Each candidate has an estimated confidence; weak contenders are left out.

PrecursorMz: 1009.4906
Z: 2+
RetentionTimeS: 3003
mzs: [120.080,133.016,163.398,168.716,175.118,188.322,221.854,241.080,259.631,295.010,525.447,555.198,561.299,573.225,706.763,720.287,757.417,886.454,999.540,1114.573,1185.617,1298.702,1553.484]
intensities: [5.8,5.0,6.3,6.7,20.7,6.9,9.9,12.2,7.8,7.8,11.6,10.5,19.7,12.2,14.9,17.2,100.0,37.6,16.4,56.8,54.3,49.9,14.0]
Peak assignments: 120.08 -> F immonium | 175.12 -> y(1) | 241.08 -> b(2)-H2O | 555.20 -> b(6)-H2O | 561.30 -> y(5) | 573.23 -> b(6) | 720.29 -> b(7) | 757.42 -> y(7) | 886.45 -> y(8) | 999.54 -> y(9) | 1114.57 -> y(10) | 1185.62 -> y(11) | 1298.70 -> y(12)
Top hit: EEEAGGFIAN[+0.9840]LEPVSLADR [very strong]
Modifications: deamidation on N10; Monoisotopic mass: 2016.9640 Da; Mass error: +1.3 ppm; Explained intensity: 82%; Bonds covered: 9 of 18; Protein match: Exosome complex component RRP4 (EXOSC2, Q13868); Protein positions: 213-231; Measured neutral mass: 2016.967 Da; Stretches of unproven order: E1-G6, P13-V14, S15-D18

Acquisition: The specimen is from Homo sapiens. Digestion: trypsin. The experiment used HCD for fragmentation.